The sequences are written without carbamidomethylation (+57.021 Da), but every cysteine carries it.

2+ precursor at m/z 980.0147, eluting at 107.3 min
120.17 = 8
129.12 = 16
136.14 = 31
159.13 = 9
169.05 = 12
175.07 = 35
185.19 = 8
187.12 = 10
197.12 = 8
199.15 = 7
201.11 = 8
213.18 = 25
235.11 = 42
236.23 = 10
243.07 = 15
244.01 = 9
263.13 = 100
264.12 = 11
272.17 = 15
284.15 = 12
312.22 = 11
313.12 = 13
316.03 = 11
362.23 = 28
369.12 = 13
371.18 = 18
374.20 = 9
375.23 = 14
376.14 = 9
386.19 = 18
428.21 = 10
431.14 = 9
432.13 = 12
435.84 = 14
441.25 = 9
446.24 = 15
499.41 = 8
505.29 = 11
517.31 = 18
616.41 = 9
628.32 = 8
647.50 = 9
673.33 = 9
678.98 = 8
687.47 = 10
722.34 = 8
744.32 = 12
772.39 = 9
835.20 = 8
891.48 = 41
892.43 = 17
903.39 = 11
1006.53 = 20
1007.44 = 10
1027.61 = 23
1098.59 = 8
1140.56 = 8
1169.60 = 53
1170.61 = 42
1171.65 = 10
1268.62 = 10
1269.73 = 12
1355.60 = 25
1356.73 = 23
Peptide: VYVLESVYDQFVAATVR (98%)
Modified residues: none
Calculated monoisotopic mass: 1958.0149 Da
Intensity explained: 55%
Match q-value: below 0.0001
Protein match: Aldehyde dehydrogenase (MSMEG_0889, A0QQV4)
Location: 284-300
Neutral mass: 1958.015 Da
Stretches of unproven order: V1-Y2, L4-E5, Q10-F11, T15-V16
Peak annotations: 175.07 y_1 +R, 375.23 y_3 +TV, 446.24 y_4 +A, 517.31 y_5 +A, 616.41 y_6 +V, 891.48 y_8 +QF, 1006.53 y_9 +D, 1169.60 y_10 +Y, 1268.62 y_11 +V, 1355.60 y_12 +S, 263.13 b_2 +VY, 362.23 b_3 +V, 428.21 y_4-H2O, 499.41 y_5-H2O, 673.33 b_6-H2O, 772.39 b_7-H2O, 235.11 a_2, 120.17 immonium F, 136.14 immonium Y, 892.43 y_8 M+1, 1007.44 y_9 M+1, 1170.61 y_10 M+1, 1356.73 y_12 M+1

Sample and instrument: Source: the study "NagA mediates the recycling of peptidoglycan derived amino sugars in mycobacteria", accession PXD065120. The sample is from Mycolicibacterium smegmatis. Conditions of this sample: material: whole cells; medium: Middlebrook 7H9; time: mid-exponential phase (OD600 0.8); genotype: nagA deletion mutant. Digest: trypsin. The experiment used Orbitrap Fusion as its mass spectrometer. MS2 resolution: low (0.5 m/z tolerance).